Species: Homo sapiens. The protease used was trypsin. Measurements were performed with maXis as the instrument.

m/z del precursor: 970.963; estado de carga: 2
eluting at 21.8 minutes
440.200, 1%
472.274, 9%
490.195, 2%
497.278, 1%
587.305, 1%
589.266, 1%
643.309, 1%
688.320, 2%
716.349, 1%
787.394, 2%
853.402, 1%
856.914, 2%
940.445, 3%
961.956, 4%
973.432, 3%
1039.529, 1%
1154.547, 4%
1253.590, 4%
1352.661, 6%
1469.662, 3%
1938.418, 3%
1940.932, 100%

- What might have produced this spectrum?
  EVTC(cam)VVVDVSHEDPEVK (0.99)

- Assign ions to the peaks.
  472.274 y4; 490.195 b4; 587.305 y5; 589.266 b5; 688.320 b6; 716.349 y6; 787.394 b7; 853.402 y7; 856.914 y15++; 940.445 y8; 961.956 prec-H2O++; 1154.547 y10; 1253.590 y11; 1352.661 y12; 1469.662 b13; 1940.932 prec

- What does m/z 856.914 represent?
  m/z 856.914 is labelled y15++, which refers to the last 15 residues (TCVVVDVSHEDPEVK), charge 2+.

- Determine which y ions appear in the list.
  y4, y5, y6, y7, y8, y10, y11, y12 and y15.